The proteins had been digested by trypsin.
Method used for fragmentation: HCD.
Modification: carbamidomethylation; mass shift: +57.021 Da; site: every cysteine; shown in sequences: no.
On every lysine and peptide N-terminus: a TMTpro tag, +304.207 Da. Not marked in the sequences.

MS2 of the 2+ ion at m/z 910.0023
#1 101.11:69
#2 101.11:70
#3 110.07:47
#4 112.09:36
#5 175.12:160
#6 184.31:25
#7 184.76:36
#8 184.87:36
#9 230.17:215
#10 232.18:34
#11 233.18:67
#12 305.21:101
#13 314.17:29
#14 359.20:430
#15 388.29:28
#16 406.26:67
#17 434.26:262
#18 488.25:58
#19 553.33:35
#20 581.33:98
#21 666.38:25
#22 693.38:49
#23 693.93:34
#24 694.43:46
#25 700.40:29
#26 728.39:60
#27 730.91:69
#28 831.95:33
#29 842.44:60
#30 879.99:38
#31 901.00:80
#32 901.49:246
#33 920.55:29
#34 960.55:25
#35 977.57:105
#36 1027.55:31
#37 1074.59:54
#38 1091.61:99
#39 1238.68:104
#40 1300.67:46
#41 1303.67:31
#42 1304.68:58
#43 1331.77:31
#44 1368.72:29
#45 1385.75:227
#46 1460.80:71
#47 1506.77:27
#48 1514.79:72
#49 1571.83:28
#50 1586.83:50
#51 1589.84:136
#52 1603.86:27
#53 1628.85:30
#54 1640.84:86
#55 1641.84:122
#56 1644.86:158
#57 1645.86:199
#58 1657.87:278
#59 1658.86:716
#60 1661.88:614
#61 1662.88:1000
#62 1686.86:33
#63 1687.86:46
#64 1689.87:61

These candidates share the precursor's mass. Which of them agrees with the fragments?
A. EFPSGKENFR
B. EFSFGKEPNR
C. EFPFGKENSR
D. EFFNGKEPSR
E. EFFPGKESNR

Candidate D. Ion types: b and y; matched: 7 for A, 7 for B, 7 for C, 17 for D and 9 for E.

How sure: 0.99
Annotation: y3 at 359.20, b1 at 434.26, prec-17^2 at 901.49, y9 at 1385.75, y1 at 175.12, y6 at 977.57, y8 at 1238.68, whole tag at 305.21, y7 at 1091.61, b2 at 581.33, prec-18^2 at 901.00, b7 at 1460.80, b7^2 at 730.91, a1 at 406.26, b3 at 728.39, b4 at 842.44, y4 at 488.25, y7-17 at 1074.59, y9^2 at 693.38, immonium R-17 at 112.09, a2 at 553.33, b6 at 1331.77, a3 at 700.40, y5 at 920.55, y9-17 at 1368.72, b6^2 at 666.38, y6-17 at 960.55